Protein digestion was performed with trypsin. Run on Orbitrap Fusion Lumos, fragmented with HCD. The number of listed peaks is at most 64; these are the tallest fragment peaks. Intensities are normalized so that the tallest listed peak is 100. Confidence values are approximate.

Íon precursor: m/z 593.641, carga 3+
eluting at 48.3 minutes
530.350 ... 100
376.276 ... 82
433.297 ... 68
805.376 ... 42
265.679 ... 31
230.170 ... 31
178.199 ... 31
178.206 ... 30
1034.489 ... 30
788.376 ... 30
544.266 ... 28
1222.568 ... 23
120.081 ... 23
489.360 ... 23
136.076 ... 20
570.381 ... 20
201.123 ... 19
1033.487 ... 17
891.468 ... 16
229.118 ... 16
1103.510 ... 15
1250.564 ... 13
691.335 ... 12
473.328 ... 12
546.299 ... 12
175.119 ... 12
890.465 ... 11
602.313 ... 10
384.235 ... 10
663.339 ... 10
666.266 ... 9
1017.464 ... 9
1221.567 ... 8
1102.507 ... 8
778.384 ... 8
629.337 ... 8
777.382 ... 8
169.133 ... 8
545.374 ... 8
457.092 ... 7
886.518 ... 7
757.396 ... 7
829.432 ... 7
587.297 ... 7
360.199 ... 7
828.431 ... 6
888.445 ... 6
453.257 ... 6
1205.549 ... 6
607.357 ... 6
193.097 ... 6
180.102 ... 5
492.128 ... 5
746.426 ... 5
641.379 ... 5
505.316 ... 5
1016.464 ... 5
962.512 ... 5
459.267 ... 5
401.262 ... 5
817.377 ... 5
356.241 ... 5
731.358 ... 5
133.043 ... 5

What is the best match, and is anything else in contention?
RNIC[Carbamidomethyl]FNIDSEPGK[TMT6plex]
Certainty: 99%
Other contenders: none close

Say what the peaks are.
ion	m/z
immonium F	120.081
immonium C(cam)	133.043
internal ID-28	201.123
internal ID	229.118
intact tag	230.170
y(3)(2+)	265.679
a(3)	356.241
y(1)	376.276
b(3)	384.235
y(2)	433.297
y(3)	530.350
b(4)	544.266
y(4)-18	641.379
a(5)	663.339
b(5)	691.335
y(5)	746.426
a(6)	777.382
b(6)	805.376
b(8)-17	1016.464
b(8)	1033.487
b(9)-18	1102.507

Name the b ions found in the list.
b3, b4, b5, b6 and b8.

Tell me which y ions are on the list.
y1, y2, y3 and y5.

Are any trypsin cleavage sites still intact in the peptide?
1 altogether: after R1.

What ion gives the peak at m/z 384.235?
That peak, m/z 384.235, is b(3): the first 3 residues (RNI), charge 1+.